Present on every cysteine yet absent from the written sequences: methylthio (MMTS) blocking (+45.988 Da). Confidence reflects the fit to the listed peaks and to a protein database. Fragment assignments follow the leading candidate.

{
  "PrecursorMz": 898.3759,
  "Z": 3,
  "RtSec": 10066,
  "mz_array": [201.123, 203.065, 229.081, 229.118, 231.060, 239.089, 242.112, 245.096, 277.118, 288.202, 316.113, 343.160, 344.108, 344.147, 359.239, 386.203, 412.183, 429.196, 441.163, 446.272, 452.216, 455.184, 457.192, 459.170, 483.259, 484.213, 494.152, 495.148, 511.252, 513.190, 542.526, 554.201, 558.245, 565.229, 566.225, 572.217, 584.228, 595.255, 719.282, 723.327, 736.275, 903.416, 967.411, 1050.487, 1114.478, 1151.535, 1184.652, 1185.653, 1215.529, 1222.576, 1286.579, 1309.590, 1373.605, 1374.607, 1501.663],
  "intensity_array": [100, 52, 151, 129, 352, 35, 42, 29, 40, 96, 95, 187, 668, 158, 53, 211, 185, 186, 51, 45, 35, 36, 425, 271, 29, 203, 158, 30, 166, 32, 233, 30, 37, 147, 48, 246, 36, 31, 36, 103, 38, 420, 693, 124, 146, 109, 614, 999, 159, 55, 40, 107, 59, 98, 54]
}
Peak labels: 288.202: y2 +LR | 359.239: y3 +A | 446.272: y4 +S | 723.327: y6 +QC | 967.411: y8 +PM(ox) | 484.213: y8^2+ | 1114.478: y9 +F | 1215.529: y10 +T | 1286.579: y11 +A | 1373.605: y12 +S | 1501.663: y14 +GA | 229.081: b2 +(ac)-AD | 344.108: b3 +D | 457.192: b4 +L | 572.217: b5 +D | 719.282: b6 +F | 903.416: y8-64 | 1050.487: y9-64 | 1151.535: y10-64 | 554.201: b5-18 | 316.113: a3 | 429.196: a4 | 344.147: int. DDL | 459.170: int. DDLD
Match: (ac)-ADDLDFETGDAGASATFPM(ox)QCSALR - 99%
PTMs: acetylation on the N-terminus and oxidation on M19
Precursor mass error: -1.2 ppm
Bond coverage: 15 of 24

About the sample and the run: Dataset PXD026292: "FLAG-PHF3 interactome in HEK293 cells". Taxon: Homo sapiens. The study identifies PHF3 as a reader of the phosphorylated RNA polymerase II C-terminal domain and a regulator of transcription and mRNA stability. This dataset maps the PHF3 interactome: FLAG-tagged PHF3 was transiently expressed in HEK293T cells and immunoprecipitated with anti-FLAG beads, with empty-vector immunoprecipitations as controls, across several independent experiments. The sample: strain: HEK293T; material: cells (anti-FLAG immunoprecipitate); time: 48 h after transfection. The enzyme used for digestion was trypsin. Precursors were fragmented using HCD; instrument: Q Exactive.